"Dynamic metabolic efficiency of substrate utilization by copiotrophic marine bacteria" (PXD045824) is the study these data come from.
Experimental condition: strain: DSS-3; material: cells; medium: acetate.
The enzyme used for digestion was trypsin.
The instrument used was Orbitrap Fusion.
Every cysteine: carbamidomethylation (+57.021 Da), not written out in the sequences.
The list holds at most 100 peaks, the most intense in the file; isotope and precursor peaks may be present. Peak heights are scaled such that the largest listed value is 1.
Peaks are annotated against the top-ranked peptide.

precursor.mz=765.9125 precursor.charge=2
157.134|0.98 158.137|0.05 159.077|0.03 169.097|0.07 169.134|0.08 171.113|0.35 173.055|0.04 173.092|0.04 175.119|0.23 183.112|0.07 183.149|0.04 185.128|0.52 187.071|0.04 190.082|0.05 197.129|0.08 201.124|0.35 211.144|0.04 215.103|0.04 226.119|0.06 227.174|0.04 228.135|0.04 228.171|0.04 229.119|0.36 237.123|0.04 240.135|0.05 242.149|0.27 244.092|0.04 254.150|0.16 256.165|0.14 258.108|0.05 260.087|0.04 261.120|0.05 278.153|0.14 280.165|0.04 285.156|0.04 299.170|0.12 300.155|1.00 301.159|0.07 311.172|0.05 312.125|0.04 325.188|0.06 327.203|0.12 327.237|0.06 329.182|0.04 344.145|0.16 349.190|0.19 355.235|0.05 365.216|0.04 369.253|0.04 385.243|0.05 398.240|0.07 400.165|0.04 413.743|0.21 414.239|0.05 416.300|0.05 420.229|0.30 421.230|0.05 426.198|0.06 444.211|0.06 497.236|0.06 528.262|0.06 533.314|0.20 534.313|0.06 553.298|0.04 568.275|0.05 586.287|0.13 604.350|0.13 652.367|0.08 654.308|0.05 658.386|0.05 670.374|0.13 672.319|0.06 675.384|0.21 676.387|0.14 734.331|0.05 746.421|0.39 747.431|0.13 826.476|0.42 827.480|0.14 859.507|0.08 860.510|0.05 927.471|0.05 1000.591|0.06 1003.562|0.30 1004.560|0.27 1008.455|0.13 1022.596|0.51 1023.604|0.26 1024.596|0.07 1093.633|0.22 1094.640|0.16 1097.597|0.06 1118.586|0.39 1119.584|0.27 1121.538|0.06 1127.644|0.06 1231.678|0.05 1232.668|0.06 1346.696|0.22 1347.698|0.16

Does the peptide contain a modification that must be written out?
No.

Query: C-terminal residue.
Residue: lysine (K).

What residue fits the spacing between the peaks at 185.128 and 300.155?
Subtraction gives 115.027, which matches the residue mass of aspartate (D) (115.027).

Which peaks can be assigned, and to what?
y2+ (278.15), y3+ (349.19), y4+ (420.23), y5+ (533.31), y6+ (604.35), y7+ (675.38), y8+ (746.42), y9+ (859.51), y11+ (1003.56), y12+ (1118.59), y13+ (1231.68), y14+ (1346.70), b2+ (185.13), b3+ (300.16), b5+ (528.26), b7+ (672.32), b10+ (927.47), b7-H2O+ (654.31), a2+ (157.13), int. DG (173.06), int. SL-H2O (183.11), int. SL (201.12), int. ID (229.12), int. LAA (256.17), int. DGS (260.09), int. LAAA (327.20), int. GSLA (329.18), int. DLD (344.15), a2+ iso1 (158.14), b3+ iso1 (301.16), y4+ iso1 (421.23), y5+ iso1 (534.31), y7+ iso1 (676.39), y8+ iso1 (747.43), y9+ iso1 (860.51), y11+ iso1 (1004.56), y12+ iso1 (1119.58), y14+ iso1 (1347.70)

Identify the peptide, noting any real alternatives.
#1 AIDLDGSLAAAIAAMK | confident, 99%
Probable second peptide in the scan: VAALLSGDVDFIAPVPPTDLKR/3 at m/z 765.42, with b2+ (171.11), y1+ (175.12), b3+ (242.15), b4+ (355.24), y3+ (416.30), y7+ (826.48), y9+ (1022.60), y10+ (1093.63)